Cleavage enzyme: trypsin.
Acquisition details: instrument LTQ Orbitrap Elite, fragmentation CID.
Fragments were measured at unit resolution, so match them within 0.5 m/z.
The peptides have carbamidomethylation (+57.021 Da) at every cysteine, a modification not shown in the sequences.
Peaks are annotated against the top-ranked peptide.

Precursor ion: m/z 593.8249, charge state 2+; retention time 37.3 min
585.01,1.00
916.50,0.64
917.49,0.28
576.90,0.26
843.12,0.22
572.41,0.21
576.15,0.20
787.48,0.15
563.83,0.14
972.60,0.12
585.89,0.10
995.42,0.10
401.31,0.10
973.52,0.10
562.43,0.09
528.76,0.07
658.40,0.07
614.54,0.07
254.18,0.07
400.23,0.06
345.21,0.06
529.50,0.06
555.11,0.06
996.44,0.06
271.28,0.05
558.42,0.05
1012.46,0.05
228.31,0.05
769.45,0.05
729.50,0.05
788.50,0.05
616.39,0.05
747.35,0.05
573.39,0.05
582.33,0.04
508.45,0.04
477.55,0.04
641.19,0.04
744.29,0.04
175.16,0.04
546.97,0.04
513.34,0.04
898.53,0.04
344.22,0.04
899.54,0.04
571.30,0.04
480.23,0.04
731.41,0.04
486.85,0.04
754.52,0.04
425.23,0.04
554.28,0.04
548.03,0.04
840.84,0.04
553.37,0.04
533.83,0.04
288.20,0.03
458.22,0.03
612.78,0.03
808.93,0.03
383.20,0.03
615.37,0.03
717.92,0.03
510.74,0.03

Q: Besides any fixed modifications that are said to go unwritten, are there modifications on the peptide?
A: Negative.

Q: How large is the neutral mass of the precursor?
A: That works out to 1185.635 Da: (m/z − 1.00728) × 2.

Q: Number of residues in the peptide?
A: The peptide has 10 residues.

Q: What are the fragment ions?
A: precursor-H2O++ (585.01), y8+ (972.60), b9-NH3+ (995.42), y3+ (401.31), y5+ (658.40), b9-NH3+ 13C (996.44), y2-NH3+ (271.28), b9+ (1012.46), y6+ (729.50), y1+ (175.16), y4-NH3+ (513.34), y2+ (288.20), b4+ (458.22)

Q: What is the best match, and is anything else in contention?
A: DVKDAQELLR - 99%

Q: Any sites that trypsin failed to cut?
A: The peptide has 1, after K3.

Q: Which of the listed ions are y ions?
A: y1, y2, y3, y5, y6 and y8.

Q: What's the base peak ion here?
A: m/z 585.01, ion precursor-H2O++, the whole peptide after loss of water.

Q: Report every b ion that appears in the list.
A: b4 and b9.